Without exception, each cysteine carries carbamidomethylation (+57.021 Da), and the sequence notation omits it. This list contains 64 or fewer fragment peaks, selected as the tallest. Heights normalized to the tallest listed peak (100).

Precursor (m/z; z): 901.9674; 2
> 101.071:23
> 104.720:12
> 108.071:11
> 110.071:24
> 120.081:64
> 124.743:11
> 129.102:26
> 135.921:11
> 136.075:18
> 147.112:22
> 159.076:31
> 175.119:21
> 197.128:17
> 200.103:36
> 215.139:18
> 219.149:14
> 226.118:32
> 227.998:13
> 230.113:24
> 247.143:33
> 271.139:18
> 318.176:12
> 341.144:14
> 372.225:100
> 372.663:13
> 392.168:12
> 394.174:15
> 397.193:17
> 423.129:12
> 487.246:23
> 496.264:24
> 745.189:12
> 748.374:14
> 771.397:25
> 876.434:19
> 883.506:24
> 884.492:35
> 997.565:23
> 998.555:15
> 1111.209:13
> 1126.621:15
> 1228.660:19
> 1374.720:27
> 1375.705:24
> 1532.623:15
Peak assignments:
372.225,y3
120.081,imm. F
200.103,internal AQ
884.492,y8
226.118,internal PQ
159.076,b2
1374.720,y12
129.102,y1-H2O
771.397,y7
230.113,b3
487.246,y4
997.565,y9
101.071,imm. Q
147.112,y1
271.139,internal AAQ
1126.621,y10
341.144,b4-NH3
Peptide call: SAAQAFTELLNGLDPQK
Assignment confidence: 99%
Modified residues: none | Molecular formula: C79H127N21O27 | Theoretical neutral mass: 1801.9210 Da | Explained intensity: 54% | Bond coverage: 10 of 16 | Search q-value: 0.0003 | From protein: E3 ubiquitin-protein ligase TTC3 (TTC3, P53804) | Species: Homo sapiens

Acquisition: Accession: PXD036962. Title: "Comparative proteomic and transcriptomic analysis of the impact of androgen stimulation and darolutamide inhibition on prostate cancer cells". Sample organism: Homo sapiens. The sample: strain: VCaP; material: prostate cancer cell line. Protease used: trypsin. The mass spectrometer used was Q Exactive Plus, with HCD as the fragmentation method.